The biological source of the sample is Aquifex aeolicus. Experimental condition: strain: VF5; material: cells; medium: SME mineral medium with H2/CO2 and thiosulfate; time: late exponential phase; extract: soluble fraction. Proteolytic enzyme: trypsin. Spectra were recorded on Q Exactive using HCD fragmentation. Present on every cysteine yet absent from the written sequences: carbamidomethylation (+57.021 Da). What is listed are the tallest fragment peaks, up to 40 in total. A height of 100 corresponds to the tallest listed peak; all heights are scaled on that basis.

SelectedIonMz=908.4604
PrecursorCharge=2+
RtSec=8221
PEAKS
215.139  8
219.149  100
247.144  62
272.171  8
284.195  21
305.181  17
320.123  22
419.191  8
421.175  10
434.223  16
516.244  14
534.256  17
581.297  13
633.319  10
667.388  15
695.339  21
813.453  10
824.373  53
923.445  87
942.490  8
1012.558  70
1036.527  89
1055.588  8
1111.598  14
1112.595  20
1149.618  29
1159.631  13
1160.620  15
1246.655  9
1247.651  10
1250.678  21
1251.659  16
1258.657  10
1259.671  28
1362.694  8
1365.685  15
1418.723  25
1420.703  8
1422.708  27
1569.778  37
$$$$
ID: FVFGDTLIVENFESAK
Estimated confidence: 99%
Close rivals: none in contention
Theoretical neutral mass: 1814.9091 Da
Share of listed intensity explained: 61%
Bonds covered: 11 of 15
Source protein: Chromosome partition protein Smc (smc, O66878)
Location: 607-622
Peaks accounted for: 215.14 [int. TL], 219.15 [a2], 247.14 [b2], 305.18 [y3], 320.12 [int. FGD], 419.19 [int. VFGD], 434.22 [y4], 581.30 [y5], 695.34 [y6], 824.37 [y7], 923.45 [y8], 1036.53 [y9], 1149.62 [y10], 1365.69 [y12], 1422.71 [y13], 1569.78 [y14]